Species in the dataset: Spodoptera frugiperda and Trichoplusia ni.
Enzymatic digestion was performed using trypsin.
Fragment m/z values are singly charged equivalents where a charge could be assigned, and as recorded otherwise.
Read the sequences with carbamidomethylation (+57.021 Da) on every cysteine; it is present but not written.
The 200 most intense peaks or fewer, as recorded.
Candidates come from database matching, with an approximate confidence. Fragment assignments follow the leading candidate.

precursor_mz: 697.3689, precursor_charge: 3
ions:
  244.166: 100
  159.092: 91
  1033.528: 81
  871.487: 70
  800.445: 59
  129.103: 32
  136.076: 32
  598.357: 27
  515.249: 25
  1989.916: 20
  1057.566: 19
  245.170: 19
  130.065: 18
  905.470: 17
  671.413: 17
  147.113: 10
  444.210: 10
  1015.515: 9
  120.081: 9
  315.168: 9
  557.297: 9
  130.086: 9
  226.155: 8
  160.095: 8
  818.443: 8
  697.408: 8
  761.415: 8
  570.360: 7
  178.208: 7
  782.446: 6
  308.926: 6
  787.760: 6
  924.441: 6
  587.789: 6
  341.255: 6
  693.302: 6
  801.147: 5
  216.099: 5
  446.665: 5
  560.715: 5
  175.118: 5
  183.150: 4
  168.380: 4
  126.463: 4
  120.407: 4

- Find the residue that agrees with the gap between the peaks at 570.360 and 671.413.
  The observed gap, 101.053, agrees with the residue mass of threonine (T), 101.048.

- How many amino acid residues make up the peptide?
  18 residues.

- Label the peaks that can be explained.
  y1 +K (147.11) | y2 +P (244.17) | y5 +NVI (570.36) | y6 +T (671.41) | y7 +E (800.45) | y8 +A (871.49) | y9 +W (1057.57) | b3 +KLV (341.26) | b5 +EQ (598.36) | b6 +Y (761.42) | b7 +G (818.44) | b8 +S (905.47) | b9 +Q (1033.53) | y1-H2O (129.10) | y1-NH3 (130.09) | y2-H2O (226.16) | y7-H2O (782.45) | b9-H2O (1015.52) | internal SQ (216.10) | internal TNV (315.17) | internal ETNV (444.21) | immonium Y (136.08) | immonium W (159.09) | immonium W iso1 (160.10) | y2 iso1 (245.17)

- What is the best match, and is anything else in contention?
    KLVEQYGSQWAETNVIPK, probability 0.99

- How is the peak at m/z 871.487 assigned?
  The peak at m/z 871.487 belongs to y8, i.e. the last 8 residues (AETNVIPK), charge 1+.

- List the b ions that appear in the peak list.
  b3, b5, b6, b7, b8 and b9.

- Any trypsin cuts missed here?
  1, C-terminal to K1.